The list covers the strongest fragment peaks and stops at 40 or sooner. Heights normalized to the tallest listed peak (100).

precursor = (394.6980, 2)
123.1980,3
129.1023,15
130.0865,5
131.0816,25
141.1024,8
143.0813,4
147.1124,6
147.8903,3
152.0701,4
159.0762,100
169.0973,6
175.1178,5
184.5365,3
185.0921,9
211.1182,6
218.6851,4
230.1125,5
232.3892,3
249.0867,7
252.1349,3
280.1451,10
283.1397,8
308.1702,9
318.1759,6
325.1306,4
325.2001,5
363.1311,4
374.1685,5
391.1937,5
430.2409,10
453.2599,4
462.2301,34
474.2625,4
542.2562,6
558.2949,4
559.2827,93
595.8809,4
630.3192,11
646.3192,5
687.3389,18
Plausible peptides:
1. AASPGNGSK (confidence 0.95)
Elemental formula: C31H53N11O13 | Explained intensity: 39% | Cleavages seen: 4 of 8 | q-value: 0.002
Identified fragments: y1 (147.1124) | y5 (462.2301) | y6 (559.2827) | y6^2 (280.1451) | y7 (646.3192) | b2 (143.0813) | b3 (230.1125) | y1-H2O (129.1023) | y1-NH3 (130.0865) | y6-NH3 (542.2562)

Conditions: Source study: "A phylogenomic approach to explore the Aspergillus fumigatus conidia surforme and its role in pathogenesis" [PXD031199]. Sample conditions: material: conidial surface peptides (trypsin shaving); medium: potato dextrose agar. Proteolytic enzyme: trypsin. Acquisition was done on Q Exactive HF.